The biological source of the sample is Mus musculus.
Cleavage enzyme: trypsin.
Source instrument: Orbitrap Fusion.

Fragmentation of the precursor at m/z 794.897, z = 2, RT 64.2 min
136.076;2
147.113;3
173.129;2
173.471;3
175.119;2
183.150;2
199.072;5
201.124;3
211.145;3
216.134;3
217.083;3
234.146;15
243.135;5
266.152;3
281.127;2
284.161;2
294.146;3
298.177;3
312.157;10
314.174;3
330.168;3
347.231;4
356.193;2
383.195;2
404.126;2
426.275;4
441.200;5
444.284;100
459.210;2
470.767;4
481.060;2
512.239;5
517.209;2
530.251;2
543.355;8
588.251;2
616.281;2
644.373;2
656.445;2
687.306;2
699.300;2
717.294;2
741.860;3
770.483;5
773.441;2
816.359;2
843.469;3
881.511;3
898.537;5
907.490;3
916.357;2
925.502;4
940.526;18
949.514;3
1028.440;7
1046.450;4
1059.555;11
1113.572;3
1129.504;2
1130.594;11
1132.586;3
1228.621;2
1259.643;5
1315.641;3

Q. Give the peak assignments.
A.
m/z 147.113: y1
m/z 234.146: y2
m/z 347.231: y3
m/z 444.284: y4
m/z 543.355: y5
m/z 656.445: y6
m/z 770.483: y7
m/z 898.537: y8
m/z 1059.555: y9
m/z 1130.594: y10
m/z 1259.643: y11
m/z 217.083: b2
m/z 330.168: b3
m/z 459.210: b4
m/z 530.251: b5
m/z 1046.450: b9
m/z 216.134: y2-H2O
m/z 426.275: y4-H2O
m/z 881.511: y8-NH3
m/z 1113.572: y10-NH3
m/z 199.072: b2-H2O
m/z 312.157: b3-H2O
m/z 441.200: b4-H2O
m/z 512.239: b5-H2O
m/z 1028.440: b9-H2O
m/z 173.129: internal-SL-CO
m/z 183.150: internal-PL-CO
m/z 201.124: internal-SL
m/z 211.145: internal-PL
m/z 243.135: internal-LE
m/z 298.177: internal-PLS
m/z 314.174: internal-LEA
m/z 356.193: internal-QNL
m/z 404.126: internal-C[Carboxymethyl]QN
m/z 517.209: internal-C[Carboxymethyl]QNL

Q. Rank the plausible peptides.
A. ESLEAC[Carboxymethyl]QNLVPLSK (firm)

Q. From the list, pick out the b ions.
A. b2, b3, b4, b5 and b9.

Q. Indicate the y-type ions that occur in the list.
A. y1, y2, y3, y4, y5, y6, y7, y8, y9, y10 and y11.

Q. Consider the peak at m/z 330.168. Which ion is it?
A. The peak at m/z 330.168 is the ion b3, which here means the first 3 residues (ESL), charge 1+.

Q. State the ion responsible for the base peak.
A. m/z 444.284 is y4: the last 4 residues (PLSK), charge 1+.